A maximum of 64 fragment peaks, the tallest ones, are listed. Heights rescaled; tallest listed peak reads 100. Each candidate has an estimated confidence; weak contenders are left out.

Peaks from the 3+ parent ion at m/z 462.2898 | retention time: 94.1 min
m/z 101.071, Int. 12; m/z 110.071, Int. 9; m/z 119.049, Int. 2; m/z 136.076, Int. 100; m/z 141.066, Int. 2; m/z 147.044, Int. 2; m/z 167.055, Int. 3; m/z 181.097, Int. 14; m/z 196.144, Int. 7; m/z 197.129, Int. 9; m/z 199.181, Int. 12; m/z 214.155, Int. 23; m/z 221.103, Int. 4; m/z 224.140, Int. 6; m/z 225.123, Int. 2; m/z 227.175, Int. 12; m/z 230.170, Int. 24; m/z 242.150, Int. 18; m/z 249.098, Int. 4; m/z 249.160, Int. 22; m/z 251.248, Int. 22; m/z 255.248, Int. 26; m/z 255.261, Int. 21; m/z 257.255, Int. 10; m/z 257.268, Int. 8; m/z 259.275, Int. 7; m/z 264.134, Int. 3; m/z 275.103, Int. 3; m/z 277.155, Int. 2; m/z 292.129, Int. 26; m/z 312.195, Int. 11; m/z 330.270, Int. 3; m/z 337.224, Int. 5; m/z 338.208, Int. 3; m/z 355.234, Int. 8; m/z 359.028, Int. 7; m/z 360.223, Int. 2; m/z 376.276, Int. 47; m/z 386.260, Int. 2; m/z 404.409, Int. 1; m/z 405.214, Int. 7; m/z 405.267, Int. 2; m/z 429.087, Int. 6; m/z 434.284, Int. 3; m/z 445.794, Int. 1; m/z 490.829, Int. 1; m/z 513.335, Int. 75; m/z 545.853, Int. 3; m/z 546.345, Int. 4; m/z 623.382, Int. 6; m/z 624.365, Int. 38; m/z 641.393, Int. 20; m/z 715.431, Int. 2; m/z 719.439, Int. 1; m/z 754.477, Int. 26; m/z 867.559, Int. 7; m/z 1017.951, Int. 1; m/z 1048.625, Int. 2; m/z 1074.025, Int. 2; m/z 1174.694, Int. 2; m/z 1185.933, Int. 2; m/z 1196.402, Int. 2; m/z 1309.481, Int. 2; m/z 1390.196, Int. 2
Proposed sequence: LYQLLLQHK(+229.16)
Confidence: 99%
Mods: a TMT 6/10/11-plex tag on K9; Molecular formula: C63[13C]4H110N15[15N]O15; Calculated monoisotopic mass: 1383.8441 Da; Backbone bonds with an ion: 7 of 8; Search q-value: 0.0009; Protein: Regulator of microtubule dynamics protein 1 (A0A3Q2DIT2); Neutral mass: 1383.848 Da; Residues the ladder does not order: L1-Y2
Assignments:
ion	m/z
imm(Q)	101.071
imm(H)	110.071
imm(Y)	136.076
int. LL-CO	199.181
int. QL-CO	214.155
int. LL	227.175
tag ion	230.170
int. QL	242.150
a2	249.160
int. YQ-CO	264.134
b2	277.155
int. YQ	292.129
int. QLL	355.234
y1	376.276
b3	405.214
y5²⁺	434.284
y6²⁺	490.829
y2	513.335
y7-NH3²⁺	546.345
y3-H2O	623.382
y3-NH3	624.365
y3	641.393
y4	754.477
y5	867.559

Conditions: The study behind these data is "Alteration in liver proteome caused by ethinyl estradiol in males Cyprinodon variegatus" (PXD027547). Species sampled: Cyprinodon variegatus. The enzyme used for digestion was trypsin. MS used: LTQ Orbitrap Elite.